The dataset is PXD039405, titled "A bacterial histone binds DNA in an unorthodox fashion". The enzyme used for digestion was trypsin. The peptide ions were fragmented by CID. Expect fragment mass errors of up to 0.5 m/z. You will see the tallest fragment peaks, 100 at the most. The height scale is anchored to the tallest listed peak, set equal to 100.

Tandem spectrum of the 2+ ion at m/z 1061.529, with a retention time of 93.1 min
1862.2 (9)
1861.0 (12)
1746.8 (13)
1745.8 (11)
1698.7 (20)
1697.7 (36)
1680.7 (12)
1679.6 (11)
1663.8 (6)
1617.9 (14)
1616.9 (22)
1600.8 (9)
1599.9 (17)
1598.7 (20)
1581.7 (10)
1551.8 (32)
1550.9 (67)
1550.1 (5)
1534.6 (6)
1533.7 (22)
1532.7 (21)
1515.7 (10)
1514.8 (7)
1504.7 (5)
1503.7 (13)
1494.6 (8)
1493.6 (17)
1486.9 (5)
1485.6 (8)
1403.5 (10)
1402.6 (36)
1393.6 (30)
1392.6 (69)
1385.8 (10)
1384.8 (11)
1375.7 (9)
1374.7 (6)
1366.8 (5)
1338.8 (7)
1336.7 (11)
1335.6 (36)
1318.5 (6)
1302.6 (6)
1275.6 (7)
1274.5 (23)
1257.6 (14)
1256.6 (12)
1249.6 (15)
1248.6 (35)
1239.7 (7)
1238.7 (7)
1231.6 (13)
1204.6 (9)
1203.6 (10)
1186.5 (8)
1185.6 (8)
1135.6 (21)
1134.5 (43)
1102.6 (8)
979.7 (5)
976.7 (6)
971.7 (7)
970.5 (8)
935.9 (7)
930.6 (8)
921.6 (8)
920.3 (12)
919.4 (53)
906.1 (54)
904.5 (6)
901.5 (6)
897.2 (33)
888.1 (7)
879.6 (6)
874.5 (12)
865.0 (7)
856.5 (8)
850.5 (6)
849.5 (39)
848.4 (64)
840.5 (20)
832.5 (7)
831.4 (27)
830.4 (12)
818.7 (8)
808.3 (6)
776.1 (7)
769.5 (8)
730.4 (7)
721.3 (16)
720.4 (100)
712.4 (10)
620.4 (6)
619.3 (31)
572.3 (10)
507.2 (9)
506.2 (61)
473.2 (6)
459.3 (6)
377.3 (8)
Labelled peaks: 377.3 -> y3 +DSR | 506.2 -> y4 +E | 619.3 -> y5 +I | 720.4 -> y6 +T | 848.4 -> y7 +Q | 919.4 -> y8 +A | 1134.5 -> y10 +NT | 1248.6 -> y11 +N | 1335.6 -> y12 +S | 1392.6 -> y13 +G | 1493.6 -> y14 +T | 1550.9 -> y15 +G | 776.1 -> y15++ | 1697.7 -> y16 +M[+15.9949] | 906.1 -> y17++ +I | 572.3 -> b5 | 730.4 -> b7 +GT | 874.5 -> b9 +GS | 1102.6 -> b11 +NN | 1203.6 -> b12 +T | 1274.5 -> b13 +A | 1402.6 -> b14 +Q | 1503.7 -> b15 +T | 1616.9 -> b16 +I | 1745.8 -> b17 +E | 1861.0 -> b18 +D | 830.4 -> y7-H2O | 831.4 -> y7-NH3 | 901.5 -> y8-H2O | 1231.6 -> y11-NH3 | 1318.5 -> y12-NH3 | 1375.7 -> y13-NH3 | 1532.7 -> y15-H2O | 1533.7 -> y15-NH3 | 1679.6 -> y16-H2O | 840.5 -> y16-H2O++ | 712.4 -> b7-H2O | 769.5 -> b8-H2O | 856.5 -> b9-H2O | 970.5 -> b10-H2O | 1185.6 -> b12-H2O | 1256.6 -> b13-H2O | 1257.6 -> b13-NH3 | 1384.8 -> b14-H2O | 1485.6 -> b15-H2O | 507.2 -> y4 13C | 620.4 -> y5 13C | 721.3 -> y6 13C | 832.5 -> y7-NH3 13C | 849.5 -> y7 13C | 920.3 -> y8 13C | 1135.6 -> y10 13C | 1204.6 -> b12 13C | 1249.6 -> y11 13C | 1275.6 -> b13 13C | 1336.7 -> y12 13C | 1385.8 -> b14-H2O 13C | 1393.6 -> y13 13C | 1403.5 -> b14 13C | 1494.6 -> y14 13C | 1504.7 -> b15 13C | 1534.6 -> y15-NH3 13C | 1551.8 -> y15 13C | 1617.9 -> b16 13C | 1698.7 -> y16 13C | 1746.8 -> b17 13C | 1862.2 -> b18 13C
Leading candidate: VVLIM[+15.9949]GTGSNNTAQTIEDSR (confident)
Mods: oxidation on M5; Monoisotopic mass: 2121.0372 Da; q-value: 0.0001; Residues whose order the peaks leave open: V1-L3, S19-R20